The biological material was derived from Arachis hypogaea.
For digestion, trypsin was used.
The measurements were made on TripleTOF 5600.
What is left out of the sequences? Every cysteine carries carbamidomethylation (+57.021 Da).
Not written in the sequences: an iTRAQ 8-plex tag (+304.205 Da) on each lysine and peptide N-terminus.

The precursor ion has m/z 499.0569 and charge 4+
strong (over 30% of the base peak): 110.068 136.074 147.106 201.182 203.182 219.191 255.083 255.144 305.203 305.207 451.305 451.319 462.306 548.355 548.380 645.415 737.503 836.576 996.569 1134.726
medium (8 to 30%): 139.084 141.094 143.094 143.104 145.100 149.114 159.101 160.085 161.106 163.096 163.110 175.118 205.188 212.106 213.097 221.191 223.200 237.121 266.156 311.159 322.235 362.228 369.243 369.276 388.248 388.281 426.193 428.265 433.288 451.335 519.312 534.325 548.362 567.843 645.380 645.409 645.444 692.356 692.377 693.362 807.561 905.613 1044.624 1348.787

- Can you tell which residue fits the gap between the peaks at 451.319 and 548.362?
  The residue mass of proline (P) is 97.053, which matches the gap of 97.043.

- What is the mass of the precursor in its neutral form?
  1992.198 Da, i.e. (m/z − 1.00728) × 4.

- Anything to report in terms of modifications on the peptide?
  No, none to report.

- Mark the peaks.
  451.319: y1 +K; 548.362: y2 +P; 645.415: y3 +P; 737.503: b1 +K; 836.576: b2 +V; 462.306: b3²⁺ +S; 567.843: b5²⁺ +PN; 1348.787: b7 +VD; 305.207: intact tag

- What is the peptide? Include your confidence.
  * KVSPNVDPPK (high, 99%)

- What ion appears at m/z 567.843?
  The signal at m/z 567.843 corresponds to b5²⁺, namely the first 5 residues (KVSPN), charge 2+.

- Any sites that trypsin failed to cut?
  Yes; the enzyme missed 1, after K1.

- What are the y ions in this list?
  y1, y2 and y3.

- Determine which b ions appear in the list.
  b1, b2, b3, b5 and b7.